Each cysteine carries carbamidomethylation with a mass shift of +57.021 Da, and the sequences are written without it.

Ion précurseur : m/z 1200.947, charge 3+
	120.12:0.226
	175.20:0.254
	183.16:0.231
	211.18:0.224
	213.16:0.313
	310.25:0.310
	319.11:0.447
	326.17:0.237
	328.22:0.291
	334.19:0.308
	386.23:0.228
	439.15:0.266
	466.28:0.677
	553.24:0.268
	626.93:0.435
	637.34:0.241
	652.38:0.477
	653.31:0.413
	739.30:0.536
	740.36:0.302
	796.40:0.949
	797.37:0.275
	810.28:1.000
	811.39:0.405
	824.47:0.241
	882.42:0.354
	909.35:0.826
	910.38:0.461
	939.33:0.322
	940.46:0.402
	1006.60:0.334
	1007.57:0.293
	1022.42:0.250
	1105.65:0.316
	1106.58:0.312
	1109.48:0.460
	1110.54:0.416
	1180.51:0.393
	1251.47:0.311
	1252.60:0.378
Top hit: DNRPVTLPIVFADMPDLAQQQAASIVASWFGSR (firm)
Molecular formula: C161H250N44O48S
Calculated monoisotopic mass: 3599.8195 Da
Share of listed intensity explained: 63%
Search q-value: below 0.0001
Annotation: y1 (175.20), y3 (319.11), y4 (466.28), y5 (652.38), y6 (739.30), y7 (810.28), y8 (909.35), y9 (1022.42), y10 (1109.48), y11 (1180.51), y12 (1251.47), b3 (386.23), b7 (796.40), b9 (1006.60), b10 (1105.65), b10++ (553.24), b11 (1252.60), b11++ (626.93), imm. F (120.12), y6 isotope (740.36), b7 isotope (797.37), y7 isotope (811.39)

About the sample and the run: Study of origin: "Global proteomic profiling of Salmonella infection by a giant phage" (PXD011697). Taxon: Salmonella phage SPN3US. The sample: material: cells; medium: M9CA medium with glucose. Digestion was done with trypsin. Instrument | Orbitrap Fusion Lumos. MS2 resolution: low (0.5 m/z tolerance).